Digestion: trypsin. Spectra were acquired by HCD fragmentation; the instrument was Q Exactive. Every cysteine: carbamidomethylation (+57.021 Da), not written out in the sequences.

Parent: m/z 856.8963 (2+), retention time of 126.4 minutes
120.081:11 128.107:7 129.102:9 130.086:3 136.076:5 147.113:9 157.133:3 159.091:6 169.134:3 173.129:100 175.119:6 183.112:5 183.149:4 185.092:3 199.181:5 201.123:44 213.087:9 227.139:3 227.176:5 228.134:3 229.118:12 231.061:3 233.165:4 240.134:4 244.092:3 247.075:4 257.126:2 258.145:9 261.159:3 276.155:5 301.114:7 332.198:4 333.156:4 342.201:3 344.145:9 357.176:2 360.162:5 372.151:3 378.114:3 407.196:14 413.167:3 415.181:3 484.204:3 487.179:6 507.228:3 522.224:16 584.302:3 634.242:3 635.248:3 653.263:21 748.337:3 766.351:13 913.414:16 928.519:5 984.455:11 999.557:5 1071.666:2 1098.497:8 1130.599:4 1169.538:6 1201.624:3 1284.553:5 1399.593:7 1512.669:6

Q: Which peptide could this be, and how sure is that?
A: SILDDANAFIMDMEK
Conf.: 99%
Other candidates: none

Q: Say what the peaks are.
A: y1 147.11, y2 276.16, y3 407.20, y4 522.22, y5 653.26, y6 766.35, y7 913.41, y8 984.46, y9 1098.50, y10 1169.54, y11 1284.55, y12 1399.59, y13 1512.67, b2 201.12, y1-H2O 129.10, y1-NH3 130.09, y2-H2O 258.15, y5-H2O 635.25, y6-H2O 748.34, b2-H2O 183.11, a2 173.13, internal IL-CO 199.18, internal IL 227.18, internal LD 229.12, internal DD 231.06, internal FI-CO 233.17, internal MD 247.08, internal ANA 257.13, internal FI 261.16, internal DAN 301.11, internal AFI 332.20, internal NAF 333.16, internal ILD 342.20, internal LDD 344.15, internal IMD 360.16, internal DANA 372.15, internal MDM 378.11, internal LDDA 415.18, internal FIMD 507.23, imm(F) 120.08

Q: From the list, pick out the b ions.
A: b2.

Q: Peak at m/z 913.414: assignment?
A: The signal at m/z 913.414 corresponds to y7, namely the last 7 residues (FIMDMEK), charge 1+.

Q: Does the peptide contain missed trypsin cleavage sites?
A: No.

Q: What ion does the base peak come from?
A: m/z 173.129 corresponds to a2, i.e. the first 2 residues (SI), charge 1+, minus CO.